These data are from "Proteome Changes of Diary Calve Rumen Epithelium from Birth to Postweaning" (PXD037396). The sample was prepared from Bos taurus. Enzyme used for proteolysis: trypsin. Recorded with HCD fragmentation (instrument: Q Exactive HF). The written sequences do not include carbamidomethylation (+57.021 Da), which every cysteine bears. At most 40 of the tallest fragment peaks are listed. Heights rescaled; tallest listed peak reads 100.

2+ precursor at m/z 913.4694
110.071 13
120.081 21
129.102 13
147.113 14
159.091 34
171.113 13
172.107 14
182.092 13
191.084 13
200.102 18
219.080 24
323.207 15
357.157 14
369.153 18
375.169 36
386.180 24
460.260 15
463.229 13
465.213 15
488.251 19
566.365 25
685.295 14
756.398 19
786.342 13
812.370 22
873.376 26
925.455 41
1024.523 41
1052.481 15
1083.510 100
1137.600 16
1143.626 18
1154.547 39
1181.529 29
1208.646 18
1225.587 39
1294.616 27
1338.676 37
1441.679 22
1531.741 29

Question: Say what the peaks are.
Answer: {"y1": 147.113, "y4": 465.213, "y6": 685.295, "y7": 786.342, "y8": 873.376, "y10": 1083.510, "y11": 1154.547, "y12": 1225.587, "y13": 1338.676, "b2": 219.080, "b4": 375.169, "b5": 488.251, "y1-18": 129.102, "b4-18": 357.157, "a2": 191.084, "a5": 460.260, "internal GI": 171.113}

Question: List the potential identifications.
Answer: SMVGIIAAPLSTGYCASK (prob. 0.99)

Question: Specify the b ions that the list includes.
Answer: b2, b4 and b5.

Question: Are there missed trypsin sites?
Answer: None present.

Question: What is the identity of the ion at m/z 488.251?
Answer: Identity of m/z 488.251: b5 - the first 5 residues (SMVGI), charge 1+.